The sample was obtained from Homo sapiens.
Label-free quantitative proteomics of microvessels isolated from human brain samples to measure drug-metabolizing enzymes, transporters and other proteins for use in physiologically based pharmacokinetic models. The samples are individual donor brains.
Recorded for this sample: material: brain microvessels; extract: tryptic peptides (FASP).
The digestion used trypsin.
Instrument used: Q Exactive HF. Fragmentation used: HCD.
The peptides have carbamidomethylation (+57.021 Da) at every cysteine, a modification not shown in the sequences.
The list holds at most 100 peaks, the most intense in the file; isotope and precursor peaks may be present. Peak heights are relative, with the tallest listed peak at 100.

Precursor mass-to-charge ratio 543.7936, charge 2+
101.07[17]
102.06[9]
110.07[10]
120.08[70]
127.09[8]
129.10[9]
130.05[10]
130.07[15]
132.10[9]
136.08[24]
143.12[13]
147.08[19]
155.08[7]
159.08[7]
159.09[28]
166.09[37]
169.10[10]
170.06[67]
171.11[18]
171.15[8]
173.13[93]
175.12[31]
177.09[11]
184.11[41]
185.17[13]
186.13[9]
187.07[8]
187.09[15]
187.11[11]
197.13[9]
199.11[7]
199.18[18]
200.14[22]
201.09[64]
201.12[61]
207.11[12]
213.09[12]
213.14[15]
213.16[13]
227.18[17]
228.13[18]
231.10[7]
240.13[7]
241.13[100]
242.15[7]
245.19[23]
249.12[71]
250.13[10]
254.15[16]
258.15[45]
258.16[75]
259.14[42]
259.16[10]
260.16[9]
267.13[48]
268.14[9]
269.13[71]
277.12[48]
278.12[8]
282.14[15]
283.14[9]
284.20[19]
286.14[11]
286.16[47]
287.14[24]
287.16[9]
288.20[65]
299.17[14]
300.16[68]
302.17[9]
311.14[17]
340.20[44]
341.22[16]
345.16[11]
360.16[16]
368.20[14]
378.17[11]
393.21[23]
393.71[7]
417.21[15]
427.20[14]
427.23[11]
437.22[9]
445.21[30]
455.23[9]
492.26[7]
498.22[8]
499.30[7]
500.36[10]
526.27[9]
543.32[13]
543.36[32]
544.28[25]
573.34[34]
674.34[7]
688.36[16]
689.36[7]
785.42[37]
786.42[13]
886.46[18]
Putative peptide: TVTPDGIDLR (0.99)
PTMs: none
Elemental formula: C46H79N13O17
Precursor mass error: +0.9 ppm
Intensity explained: 18%
Source protein: Carnitine O-palmitoyltransferase 1, liver isoform (CPT1A, P50416)
Protein positions: 13-22
Measured neutral mass: 1085.573 Da
Assigned peaks: [(173.13, "a2"), (288.20, "y2"), (201.12, "b2"), (785.42, "y7"), (573.34, "y5"), (175.12, "y1"), (393.21, "y7++"), (886.46, "y8"), (688.36, "y6"), (786.42, "y7 M+1"), (302.17, "b3"), (689.36, "y6 M+1"), (393.71, "y7++ M+1")]